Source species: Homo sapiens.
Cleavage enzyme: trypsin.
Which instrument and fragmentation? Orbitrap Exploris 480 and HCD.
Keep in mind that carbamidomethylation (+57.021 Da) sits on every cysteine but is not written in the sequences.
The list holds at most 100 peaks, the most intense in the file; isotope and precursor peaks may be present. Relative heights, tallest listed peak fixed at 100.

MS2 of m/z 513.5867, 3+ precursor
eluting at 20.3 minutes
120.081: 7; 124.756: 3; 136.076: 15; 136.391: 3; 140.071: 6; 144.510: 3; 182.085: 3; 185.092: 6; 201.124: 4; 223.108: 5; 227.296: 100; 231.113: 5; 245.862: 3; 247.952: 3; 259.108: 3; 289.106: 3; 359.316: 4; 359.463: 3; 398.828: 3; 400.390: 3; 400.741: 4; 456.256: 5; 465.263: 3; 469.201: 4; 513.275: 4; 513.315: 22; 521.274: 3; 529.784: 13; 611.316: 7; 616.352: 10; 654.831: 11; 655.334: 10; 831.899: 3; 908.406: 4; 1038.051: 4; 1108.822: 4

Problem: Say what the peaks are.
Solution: 136.076 Imm-Y, 400.741 y7++, 456.256 y8-H2O++, 465.263 y8++, 521.274 y9-NH3++, 529.784 y9++, 611.316 y10++, 616.352 y5, 654.831 y11++, 655.334 y11++ iso1

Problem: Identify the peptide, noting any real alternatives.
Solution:
* ETSYEEALANQRK - 99%

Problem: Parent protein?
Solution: Ribosome-binding protein 1 (RRBP1, Q9P2E9), residues 35 to 47.